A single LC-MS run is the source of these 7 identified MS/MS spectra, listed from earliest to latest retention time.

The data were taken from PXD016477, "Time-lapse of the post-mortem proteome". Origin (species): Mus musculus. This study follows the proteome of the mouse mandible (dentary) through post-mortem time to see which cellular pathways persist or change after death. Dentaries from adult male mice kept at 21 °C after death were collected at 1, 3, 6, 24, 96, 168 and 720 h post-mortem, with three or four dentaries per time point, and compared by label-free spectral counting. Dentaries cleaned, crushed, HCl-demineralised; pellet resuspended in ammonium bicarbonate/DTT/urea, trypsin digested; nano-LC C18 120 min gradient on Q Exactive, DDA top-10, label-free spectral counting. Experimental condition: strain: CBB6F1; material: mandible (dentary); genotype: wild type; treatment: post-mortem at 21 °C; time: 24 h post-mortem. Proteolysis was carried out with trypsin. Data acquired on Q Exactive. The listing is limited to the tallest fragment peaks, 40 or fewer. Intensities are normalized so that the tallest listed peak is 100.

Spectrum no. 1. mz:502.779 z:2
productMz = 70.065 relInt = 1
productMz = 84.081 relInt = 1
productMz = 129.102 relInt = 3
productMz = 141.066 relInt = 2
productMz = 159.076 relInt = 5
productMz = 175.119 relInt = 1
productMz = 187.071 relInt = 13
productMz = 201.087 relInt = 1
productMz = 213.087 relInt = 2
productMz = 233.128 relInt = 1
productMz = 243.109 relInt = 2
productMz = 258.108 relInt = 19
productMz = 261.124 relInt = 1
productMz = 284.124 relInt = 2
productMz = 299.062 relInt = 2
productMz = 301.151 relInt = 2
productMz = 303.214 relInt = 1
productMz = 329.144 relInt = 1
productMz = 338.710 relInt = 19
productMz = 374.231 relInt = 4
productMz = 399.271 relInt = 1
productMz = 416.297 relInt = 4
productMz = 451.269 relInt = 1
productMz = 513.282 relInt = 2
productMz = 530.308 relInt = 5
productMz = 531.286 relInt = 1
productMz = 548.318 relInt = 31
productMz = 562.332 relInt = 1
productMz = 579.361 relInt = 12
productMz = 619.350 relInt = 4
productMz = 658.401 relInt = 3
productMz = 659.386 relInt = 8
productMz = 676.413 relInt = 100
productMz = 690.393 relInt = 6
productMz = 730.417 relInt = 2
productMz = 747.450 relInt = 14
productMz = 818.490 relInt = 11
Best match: GEAAPYLRK
Match confidence: 0.99
Molecular formula: C45H73N13O13
Cleavage: one end was not made by the enzyme
Marked peaks:
productMz = 70.065 relInt = 1 label = immonium P
productMz = 84.081 relInt = 1 label = immonium K-NH3
productMz = 129.102 relInt = 3 label = y1-H2O
productMz = 141.066 relInt = 2 label = ?
productMz = 159.076 relInt = 5 label = a2
productMz = 175.119 relInt = 1 label = ?
productMz = 187.071 relInt = 13 label = b2
productMz = 201.087 relInt = 1 label = internal EA
productMz = 213.087 relInt = 2 label = ?
productMz = 233.128 relInt = 1 label = internal PY-CO
productMz = 243.109 relInt = 2 label = ?
productMz = 258.108 relInt = 19 label = b3
productMz = 261.124 relInt = 1 label = internal PY
productMz = 284.124 relInt = 2 label = ?
productMz = 299.062 relInt = 2 label = ?
productMz = 301.151 relInt = 2 label = a4
productMz = 303.214 relInt = 1 label = y2
productMz = 329.144 relInt = 1 label = b4
productMz = 338.710 relInt = 19 label = y5^2+
productMz = 374.231 relInt = 4 label = y6^2+
productMz = 399.271 relInt = 1 label = y3-NH3
productMz = 416.297 relInt = 4 label = y3
productMz = 451.269 relInt = 1 label = ?
productMz = 513.282 relInt = 2 label = ?
productMz = 530.308 relInt = 5 label = internal PYLR
productMz = 531.286 relInt = 1 label = ?
productMz = 548.318 relInt = 31 label = ?
productMz = 562.332 relInt = 1 label = y4-NH3
productMz = 579.361 relInt = 12 label = y4
productMz = 619.350 relInt = 4 label = ?
productMz = 658.401 relInt = 3 label = ?
productMz = 659.386 relInt = 8 label = y5-NH3
productMz = 676.413 relInt = 100 label = y5
productMz = 690.393 relInt = 6 label = ?
productMz = 730.417 relInt = 2 label = y6-NH3
productMz = 747.450 relInt = 14 label = y6
productMz = 818.490 relInt = 11 label = y7

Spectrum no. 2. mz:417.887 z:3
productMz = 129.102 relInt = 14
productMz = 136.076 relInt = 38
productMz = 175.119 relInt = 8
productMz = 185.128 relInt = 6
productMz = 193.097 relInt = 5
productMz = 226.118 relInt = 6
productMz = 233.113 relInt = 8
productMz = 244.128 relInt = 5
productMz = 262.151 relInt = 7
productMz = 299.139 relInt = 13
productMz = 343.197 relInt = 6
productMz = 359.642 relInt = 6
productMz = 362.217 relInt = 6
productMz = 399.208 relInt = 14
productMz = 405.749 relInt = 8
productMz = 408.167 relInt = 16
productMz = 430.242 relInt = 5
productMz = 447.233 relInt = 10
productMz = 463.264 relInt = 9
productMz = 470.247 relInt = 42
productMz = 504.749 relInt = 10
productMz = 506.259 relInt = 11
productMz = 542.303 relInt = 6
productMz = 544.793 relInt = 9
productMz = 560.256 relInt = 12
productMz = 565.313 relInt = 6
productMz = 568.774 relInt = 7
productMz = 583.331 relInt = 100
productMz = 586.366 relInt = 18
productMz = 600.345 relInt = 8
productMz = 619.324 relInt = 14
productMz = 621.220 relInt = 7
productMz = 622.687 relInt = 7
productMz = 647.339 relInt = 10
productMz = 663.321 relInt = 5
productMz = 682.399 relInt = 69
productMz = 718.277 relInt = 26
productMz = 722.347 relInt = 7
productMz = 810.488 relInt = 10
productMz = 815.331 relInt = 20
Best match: YYDKVLAHSR
Match confidence: 0.99
Molecular formula: C57H86N16O16
Cleavage: one end was not made by the enzyme
Marked peaks:
productMz = 129.102 relInt = 14 label = ?
productMz = 136.076 relInt = 38 label = immonium Y
productMz = 175.119 relInt = 8 label = y1
productMz = 185.128 relInt = 6 label = internal LA
productMz = 193.097 relInt = 5 label = ?
productMz = 226.118 relInt = 6 label = ?
productMz = 233.113 relInt = 8 label = ?
productMz = 244.128 relInt = 5 label = internal DK
productMz = 262.151 relInt = 7 label = y2
productMz = 299.139 relInt = 13 label = a2
productMz = 343.197 relInt = 6 label = internal DKV
productMz = 359.642 relInt = 6 label = ?
productMz = 362.217 relInt = 6 label = ?
productMz = 399.208 relInt = 14 label = y3
productMz = 405.749 relInt = 8 label = y7^2+
productMz = 408.167 relInt = 16 label = ?
productMz = 430.242 relInt = 5 label = ?
productMz = 447.233 relInt = 10 label = ?
productMz = 463.264 relInt = 9 label = y8^2+
productMz = 470.247 relInt = 42 label = y4
productMz = 504.749 relInt = 10 label = ?
productMz = 506.259 relInt = 11 label = internal YDKV
productMz = 542.303 relInt = 6 label = ?
productMz = 544.793 relInt = 9 label = y9^2+
productMz = 560.256 relInt = 12 label = ?
productMz = 565.313 relInt = 6 label = y5-H2O
productMz = 568.774 relInt = 7 label = ?
productMz = 583.331 relInt = 100 label = y5
productMz = 586.366 relInt = 18 label = ?
productMz = 600.345 relInt = 8 label = ?
productMz = 619.324 relInt = 14 label = ?
productMz = 621.220 relInt = 7 label = ?
productMz = 622.687 relInt = 7 label = ?
productMz = 647.339 relInt = 10 label = ?
productMz = 663.321 relInt = 5 label = ?
productMz = 682.399 relInt = 69 label = y6
productMz = 718.277 relInt = 26 label = ?
productMz = 722.347 relInt = 7 label = ?
productMz = 810.488 relInt = 10 label = y7
productMz = 815.331 relInt = 20 label = ?

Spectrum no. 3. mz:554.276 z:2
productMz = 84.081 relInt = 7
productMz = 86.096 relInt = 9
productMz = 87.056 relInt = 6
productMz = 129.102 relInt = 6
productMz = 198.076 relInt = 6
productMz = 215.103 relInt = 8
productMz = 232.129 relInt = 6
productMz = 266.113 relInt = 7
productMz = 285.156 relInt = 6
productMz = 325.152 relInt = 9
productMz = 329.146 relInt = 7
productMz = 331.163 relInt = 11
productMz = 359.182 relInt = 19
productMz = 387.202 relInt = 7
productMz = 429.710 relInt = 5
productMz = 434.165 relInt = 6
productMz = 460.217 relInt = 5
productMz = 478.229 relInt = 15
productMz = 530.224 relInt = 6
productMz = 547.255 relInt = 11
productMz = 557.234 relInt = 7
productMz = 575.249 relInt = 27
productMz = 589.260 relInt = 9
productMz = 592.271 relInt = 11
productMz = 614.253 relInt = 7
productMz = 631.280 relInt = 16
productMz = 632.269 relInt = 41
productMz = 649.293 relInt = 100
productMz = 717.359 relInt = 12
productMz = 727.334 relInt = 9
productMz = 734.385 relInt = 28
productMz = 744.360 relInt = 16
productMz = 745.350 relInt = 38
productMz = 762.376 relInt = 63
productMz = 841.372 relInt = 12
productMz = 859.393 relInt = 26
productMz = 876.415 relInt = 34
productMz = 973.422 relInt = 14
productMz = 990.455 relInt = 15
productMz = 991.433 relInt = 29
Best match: KSDFNGLNNV
Match confidence: 0.99
Molecular formula: C47H74N14O17
Cleavage: one end was not made by the enzyme
Marked peaks:
productMz = 84.081 relInt = 7 label = immonium K-NH3
productMz = 86.096 relInt = 9 label = immonium L/I
productMz = 87.056 relInt = 6 label = immonium N
productMz = 129.102 relInt = 6 label = ?
productMz = 198.076 relInt = 6 label = ?
productMz = 215.103 relInt = 8 label = y2-NH3
productMz = 232.129 relInt = 6 label = y2
productMz = 266.113 relInt = 7 label = ?
productMz = 285.156 relInt = 6 label = internal NGL
productMz = 325.152 relInt = 9 label = b6^2+
productMz = 329.146 relInt = 7 label = y3-NH3
productMz = 331.163 relInt = 11 label = b3
productMz = 359.182 relInt = 19 label = ?
productMz = 387.202 relInt = 7 label = ?
productMz = 429.710 relInt = 5 label = b8-H2O^2+
productMz = 434.165 relInt = 6 label = internal DFNG
productMz = 460.217 relInt = 5 label = b4-H2O
productMz = 478.229 relInt = 15 label = b4
productMz = 530.224 relInt = 6 label = ?
productMz = 547.255 relInt = 11 label = ?
productMz = 557.234 relInt = 7 label = ?
productMz = 575.249 relInt = 27 label = b5-NH3
productMz = 589.260 relInt = 9 label = ?
productMz = 592.271 relInt = 11 label = b5
productMz = 614.253 relInt = 7 label = ?
productMz = 631.280 relInt = 16 label = b6-H2O
productMz = 632.269 relInt = 41 label = b6-NH3
productMz = 649.293 relInt = 100 label = b6
productMz = 717.359 relInt = 12 label = ?
productMz = 727.334 relInt = 9 label = ?
productMz = 734.385 relInt = 28 label = a7
productMz = 744.360 relInt = 16 label = b7-H2O
productMz = 745.350 relInt = 38 label = b7-NH3
productMz = 762.376 relInt = 63 label = b7
productMz = 841.372 relInt = 12 label = ?
productMz = 859.393 relInt = 26 label = b8-NH3
productMz = 876.415 relInt = 34 label = b8
productMz = 973.422 relInt = 14 label = ?
productMz = 990.455 relInt = 15 label = b9
productMz = 991.433 relInt = 29 label = ?

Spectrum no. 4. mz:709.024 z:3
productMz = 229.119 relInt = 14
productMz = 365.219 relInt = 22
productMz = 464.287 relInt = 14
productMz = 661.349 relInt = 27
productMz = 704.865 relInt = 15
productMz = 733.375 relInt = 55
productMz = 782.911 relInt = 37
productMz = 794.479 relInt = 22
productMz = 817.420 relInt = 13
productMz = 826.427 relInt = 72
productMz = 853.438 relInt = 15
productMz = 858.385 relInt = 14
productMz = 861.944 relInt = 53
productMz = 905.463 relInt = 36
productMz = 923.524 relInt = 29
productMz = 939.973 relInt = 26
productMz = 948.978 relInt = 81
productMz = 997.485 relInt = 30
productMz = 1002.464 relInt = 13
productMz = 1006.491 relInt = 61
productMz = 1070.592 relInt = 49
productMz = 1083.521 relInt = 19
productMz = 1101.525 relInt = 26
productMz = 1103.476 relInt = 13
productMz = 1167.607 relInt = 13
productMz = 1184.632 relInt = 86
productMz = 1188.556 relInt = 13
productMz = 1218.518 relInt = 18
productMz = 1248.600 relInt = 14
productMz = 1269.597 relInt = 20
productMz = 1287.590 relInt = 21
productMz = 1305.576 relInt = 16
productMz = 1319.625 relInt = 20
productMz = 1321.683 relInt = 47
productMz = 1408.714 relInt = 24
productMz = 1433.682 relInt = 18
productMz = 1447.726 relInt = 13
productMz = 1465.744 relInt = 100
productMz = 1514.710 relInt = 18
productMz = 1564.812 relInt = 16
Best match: LDSSASVGSHNFETTKVFAK
Match confidence: 0.99
Molecular formula: C93H145N25O32
Cleavage: one end was not made by the enzyme
Marked peaks:
productMz = 229.119 relInt = 14 label = b2
productMz = 365.219 relInt = 22 label = y3
productMz = 464.287 relInt = 14 label = y4
productMz = 661.349 relInt = 27 label = y11^2+
productMz = 704.865 relInt = 15 label = y12^2+
productMz = 733.375 relInt = 55 label = y13^2+
productMz = 782.911 relInt = 37 label = y14^2+
productMz = 794.479 relInt = 22 label = y7
productMz = 817.420 relInt = 13 label = y15-H2O^2+
productMz = 826.427 relInt = 72 label = y15^2+
productMz = 853.438 relInt = 15 label = y16-NH3^2+
productMz = 858.385 relInt = 14 label = ?
productMz = 861.944 relInt = 53 label = y16^2+
productMz = 905.463 relInt = 36 label = y17^2+
productMz = 923.524 relInt = 29 label = y8
productMz = 939.973 relInt = 26 label = y18-H2O^2+
productMz = 948.978 relInt = 81 label = y18^2+
productMz = 997.485 relInt = 30 label = y19-H2O^2+
productMz = 1002.464 relInt = 13 label = ?
productMz = 1006.491 relInt = 61 label = y19^2+
productMz = 1070.592 relInt = 49 label = y9
productMz = 1083.521 relInt = 19 label = ?
productMz = 1101.525 relInt = 26 label = ?
productMz = 1103.476 relInt = 13 label = ?
productMz = 1167.607 relInt = 13 label = y10-NH3
productMz = 1184.632 relInt = 86 label = y10
productMz = 1188.556 relInt = 13 label = ?
productMz = 1218.518 relInt = 18 label = ?
productMz = 1248.600 relInt = 14 label = ?
productMz = 1269.597 relInt = 20 label = ?
productMz = 1287.590 relInt = 21 label = ?
productMz = 1305.576 relInt = 16 label = ?
productMz = 1319.625 relInt = 20 label = ?
productMz = 1321.683 relInt = 47 label = y11
productMz = 1408.714 relInt = 24 label = y12
productMz = 1433.682 relInt = 18 label = ?
productMz = 1447.726 relInt = 13 label = y13-H2O
productMz = 1465.744 relInt = 100 label = y13
productMz = 1514.710 relInt = 18 label = ?
productMz = 1564.812 relInt = 16 label = y14

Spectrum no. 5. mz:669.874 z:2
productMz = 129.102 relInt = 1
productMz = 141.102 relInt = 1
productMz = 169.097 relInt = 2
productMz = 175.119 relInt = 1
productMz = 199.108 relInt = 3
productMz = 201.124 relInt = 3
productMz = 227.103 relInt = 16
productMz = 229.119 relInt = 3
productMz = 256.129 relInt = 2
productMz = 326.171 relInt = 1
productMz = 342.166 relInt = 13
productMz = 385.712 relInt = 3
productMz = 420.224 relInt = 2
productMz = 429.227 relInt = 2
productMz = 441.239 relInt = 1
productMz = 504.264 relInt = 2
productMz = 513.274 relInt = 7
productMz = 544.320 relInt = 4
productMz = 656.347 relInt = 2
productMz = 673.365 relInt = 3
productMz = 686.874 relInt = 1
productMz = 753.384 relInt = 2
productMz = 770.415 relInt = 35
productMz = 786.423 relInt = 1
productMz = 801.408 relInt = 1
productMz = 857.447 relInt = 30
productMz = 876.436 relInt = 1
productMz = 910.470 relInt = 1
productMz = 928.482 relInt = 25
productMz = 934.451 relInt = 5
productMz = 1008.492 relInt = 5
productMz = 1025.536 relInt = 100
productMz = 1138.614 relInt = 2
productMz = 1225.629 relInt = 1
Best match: ISIPASPEQIQR
Match confidence: 0.99
Molecular formula: C58H99N17O19
Cleavage: one end was not made by the enzyme
Marked peaks:
productMz = 129.102 relInt = 1 label = ?
productMz = 141.102 relInt = 1 label = internal PA-CO
productMz = 169.097 relInt = 2 label = internal PA
productMz = 175.119 relInt = 1 label = y1
productMz = 199.108 relInt = 3 label = internal PE-CO
productMz = 201.124 relInt = 3 label = b2
productMz = 227.103 relInt = 16 label = internal PE
productMz = 229.119 relInt = 3 label = ?
productMz = 256.129 relInt = 2 label = internal PAS
productMz = 326.171 relInt = 1 label = ?
productMz = 342.166 relInt = 13 label = ?
productMz = 385.712 relInt = 3 label = y6^2+
productMz = 420.224 relInt = 2 label = y7-H2O^2+
productMz = 429.227 relInt = 2 label = y7^2+
productMz = 441.239 relInt = 1 label = ?
productMz = 504.264 relInt = 2 label = y9-H2O^2+
productMz = 513.274 relInt = 7 label = y9^2+
productMz = 544.320 relInt = 4 label = y4
productMz = 656.347 relInt = 2 label = ?
productMz = 673.365 relInt = 3 label = y5
productMz = 686.874 relInt = 1 label = ?
productMz = 753.384 relInt = 2 label = y6-NH3
productMz = 770.415 relInt = 35 label = y6
productMz = 786.423 relInt = 1 label = ?
productMz = 801.408 relInt = 1 label = ?
productMz = 857.447 relInt = 30 label = y7
productMz = 876.436 relInt = 1 label = ?
productMz = 910.470 relInt = 1 label = y8-H2O
productMz = 928.482 relInt = 25 label = y8
productMz = 934.451 relInt = 5 label = ?
productMz = 1008.492 relInt = 5 label = ?
productMz = 1025.536 relInt = 100 label = y9
productMz = 1138.614 relInt = 2 label = y10
productMz = 1225.629 relInt = 1 label = ?

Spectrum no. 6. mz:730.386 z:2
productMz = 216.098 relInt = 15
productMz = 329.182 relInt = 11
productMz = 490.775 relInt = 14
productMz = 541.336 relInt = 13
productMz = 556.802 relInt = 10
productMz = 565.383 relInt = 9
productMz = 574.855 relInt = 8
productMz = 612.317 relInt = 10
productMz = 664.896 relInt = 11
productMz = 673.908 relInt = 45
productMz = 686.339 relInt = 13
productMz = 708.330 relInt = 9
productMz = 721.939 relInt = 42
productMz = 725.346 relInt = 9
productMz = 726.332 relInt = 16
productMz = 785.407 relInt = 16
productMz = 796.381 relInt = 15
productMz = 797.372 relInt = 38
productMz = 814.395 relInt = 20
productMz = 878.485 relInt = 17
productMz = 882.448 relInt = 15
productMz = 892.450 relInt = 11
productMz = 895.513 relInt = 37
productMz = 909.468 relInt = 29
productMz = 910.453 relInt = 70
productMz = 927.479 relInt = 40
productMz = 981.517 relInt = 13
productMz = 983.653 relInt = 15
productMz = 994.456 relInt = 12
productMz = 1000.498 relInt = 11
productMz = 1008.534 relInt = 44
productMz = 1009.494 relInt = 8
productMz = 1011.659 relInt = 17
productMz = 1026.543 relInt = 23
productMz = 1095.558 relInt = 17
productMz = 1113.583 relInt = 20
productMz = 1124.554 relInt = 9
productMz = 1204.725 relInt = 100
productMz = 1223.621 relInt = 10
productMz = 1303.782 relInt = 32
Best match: QLDEKEALVSQLS
Match confidence: 0.90
Molecular formula: C62H106N16O24
Cleavage: one end was not made by the enzyme
Marked peaks:
productMz = 216.098 relInt = 15 label = internal SQ
productMz = 329.182 relInt = 11 label = a3
productMz = 490.775 relInt = 14 label = ?
productMz = 541.336 relInt = 13 label = ?
productMz = 556.802 relInt = 10 label = ?
productMz = 565.383 relInt = 9 label = ?
productMz = 574.855 relInt = 8 label = ?
productMz = 612.317 relInt = 10 label = b11-H2O^2+
productMz = 664.896 relInt = 11 label = ?
productMz = 673.908 relInt = 45 label = ?
productMz = 686.339 relInt = 13 label = ?
productMz = 708.330 relInt = 9 label = ?
productMz = 721.939 relInt = 42 label = ?
productMz = 725.346 relInt = 9 label = b6-H2O
productMz = 726.332 relInt = 16 label = b6-NH3
productMz = 785.407 relInt = 16 label = ?
productMz = 796.381 relInt = 15 label = b7-H2O
productMz = 797.372 relInt = 38 label = b7-NH3
productMz = 814.395 relInt = 20 label = b7
productMz = 878.485 relInt = 17 label = ?
productMz = 882.448 relInt = 15 label = ?
productMz = 892.450 relInt = 11 label = ?
productMz = 895.513 relInt = 37 label = ?
productMz = 909.468 relInt = 29 label = b8-H2O
productMz = 910.453 relInt = 70 label = b8-NH3
productMz = 927.479 relInt = 40 label = b8
productMz = 981.517 relInt = 13 label = ?
productMz = 983.653 relInt = 15 label = ?
productMz = 994.456 relInt = 12 label = ?
productMz = 1000.498 relInt = 11 label = ?
productMz = 1008.534 relInt = 44 label = b9-H2O
productMz = 1009.494 relInt = 8 label = ?
productMz = 1011.659 relInt = 17 label = ?
productMz = 1026.543 relInt = 23 label = b9
productMz = 1095.558 relInt = 17 label = b10-H2O
productMz = 1113.583 relInt = 20 label = b10
productMz = 1124.554 relInt = 9 label = ?
productMz = 1204.725 relInt = 100 label = ?
productMz = 1223.621 relInt = 10 label = b11-H2O
productMz = 1303.782 relInt = 32 label = ?

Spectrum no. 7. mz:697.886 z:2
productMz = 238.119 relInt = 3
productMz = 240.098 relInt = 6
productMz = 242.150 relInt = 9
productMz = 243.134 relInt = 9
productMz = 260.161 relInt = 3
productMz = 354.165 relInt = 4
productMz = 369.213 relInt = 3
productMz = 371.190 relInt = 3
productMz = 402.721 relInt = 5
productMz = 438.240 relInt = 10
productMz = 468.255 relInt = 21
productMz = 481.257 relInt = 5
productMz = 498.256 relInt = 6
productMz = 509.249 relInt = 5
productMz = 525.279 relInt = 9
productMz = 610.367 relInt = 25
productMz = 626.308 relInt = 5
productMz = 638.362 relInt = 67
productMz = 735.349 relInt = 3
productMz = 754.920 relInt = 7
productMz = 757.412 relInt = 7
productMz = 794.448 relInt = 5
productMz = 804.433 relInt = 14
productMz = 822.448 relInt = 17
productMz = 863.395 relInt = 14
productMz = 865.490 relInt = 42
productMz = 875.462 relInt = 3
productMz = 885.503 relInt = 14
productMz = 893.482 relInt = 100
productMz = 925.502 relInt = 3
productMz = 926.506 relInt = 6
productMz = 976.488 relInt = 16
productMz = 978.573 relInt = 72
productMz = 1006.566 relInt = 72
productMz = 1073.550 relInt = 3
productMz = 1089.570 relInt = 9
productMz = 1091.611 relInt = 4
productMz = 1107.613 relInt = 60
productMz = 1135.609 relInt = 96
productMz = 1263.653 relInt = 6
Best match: RVPDGLPSALEQL
Match confidence: 0.99
Molecular formula: C61H103N17O20
Cleavage: one end was not made by the enzyme
Marked peaks:
productMz = 238.119 relInt = 3 label = ?
productMz = 240.098 relInt = 6 label = ?
productMz = 242.150 relInt = 9 label = y2-H2O
productMz = 243.134 relInt = 9 label = y2-NH3
productMz = 260.161 relInt = 3 label = y2
productMz = 354.165 relInt = 4 label = ?
productMz = 369.213 relInt = 3 label = internal LPSA
productMz = 371.190 relInt = 3 label = y3-H2O
productMz = 402.721 relInt = 5 label = b8-H2O^2+
productMz = 438.240 relInt = 10 label = b9-H2O^2+
productMz = 468.255 relInt = 21 label = b4
productMz = 481.257 relInt = 5 label = ?
productMz = 498.256 relInt = 6 label = internal PSALE
productMz = 509.249 relInt = 5 label = ?
productMz = 525.279 relInt = 9 label = b5
productMz = 610.367 relInt = 25 label = a6
productMz = 626.308 relInt = 5 label = ?
productMz = 638.362 relInt = 67 label = b6
productMz = 735.349 relInt = 3 label = ?
productMz = 754.920 relInt = 7 label = ?
productMz = 757.412 relInt = 7 label = y7
productMz = 794.448 relInt = 5 label = a8
productMz = 804.433 relInt = 14 label = b8-H2O
productMz = 822.448 relInt = 17 label = b8
productMz = 863.395 relInt = 14 label = ?
productMz = 865.490 relInt = 42 label = a9
productMz = 875.462 relInt = 3 label = ?
productMz = 885.503 relInt = 14 label = ?
productMz = 893.482 relInt = 100 label = b9
productMz = 925.502 relInt = 3 label = ?
productMz = 926.506 relInt = 6 label = ?
productMz = 976.488 relInt = 16 label = ?
productMz = 978.573 relInt = 72 label = a10
productMz = 1006.566 relInt = 72 label = b10
productMz = 1073.550 relInt = 3 label = ?
productMz = 1089.570 relInt = 9 label = ?
productMz = 1091.611 relInt = 4 label = ?
productMz = 1107.613 relInt = 60 label = a11
productMz = 1135.609 relInt = 96 label = b11
productMz = 1263.653 relInt = 6 label = ?